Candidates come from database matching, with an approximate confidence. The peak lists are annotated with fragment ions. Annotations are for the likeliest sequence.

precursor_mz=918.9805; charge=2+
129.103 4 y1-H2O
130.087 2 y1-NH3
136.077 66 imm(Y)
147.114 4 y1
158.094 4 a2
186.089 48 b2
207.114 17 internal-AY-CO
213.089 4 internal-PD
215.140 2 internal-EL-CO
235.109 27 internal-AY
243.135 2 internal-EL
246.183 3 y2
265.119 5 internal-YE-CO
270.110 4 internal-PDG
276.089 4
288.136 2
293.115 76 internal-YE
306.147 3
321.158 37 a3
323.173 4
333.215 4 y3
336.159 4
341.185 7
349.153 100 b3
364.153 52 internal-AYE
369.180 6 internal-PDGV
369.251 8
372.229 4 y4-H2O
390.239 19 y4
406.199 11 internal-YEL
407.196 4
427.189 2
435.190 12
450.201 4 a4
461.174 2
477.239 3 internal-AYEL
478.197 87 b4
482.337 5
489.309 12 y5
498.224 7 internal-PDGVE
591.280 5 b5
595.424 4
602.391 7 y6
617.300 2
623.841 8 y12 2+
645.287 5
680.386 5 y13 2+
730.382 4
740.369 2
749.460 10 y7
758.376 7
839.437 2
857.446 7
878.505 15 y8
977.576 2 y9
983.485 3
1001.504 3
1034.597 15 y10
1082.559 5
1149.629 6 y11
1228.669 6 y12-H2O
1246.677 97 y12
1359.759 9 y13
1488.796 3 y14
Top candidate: (+43.01)-AAYELPDGVEFLVGSVK
Confidence: strong, 85%
Mods: carbamylation on the N-terminus; Theoretical neutral mass: 1835.9305 Da; Error: +8.7 ppm; Protein match: Cuticular protein, putative (IscW_ISCW006422, B7PLC7); Residues: 58-74; Taxon: Ixodes scapularis; Measured neutral mass: 1835.946 Da; Residues the ladder does not order: A1-A2

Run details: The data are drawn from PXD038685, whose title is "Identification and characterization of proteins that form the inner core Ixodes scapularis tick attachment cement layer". The study covers Ixodes scapularis and Oryctolagus cuniculus. Laser-captured cement from skin cryosections extracted in urea buffer, reduced (TCEP), alkylated (iodoacetamide), trypsin-digested in solution; nanoflow reversed-phase C18 LC-MS/MS on Easy NanoLC II with Q Exactive, searched against tick and rabbit proteins. Recorded for this sample: extract: urea protein extract, trypsin digest. Digest: trypsin. The peptides were measured on Q Exactive HF.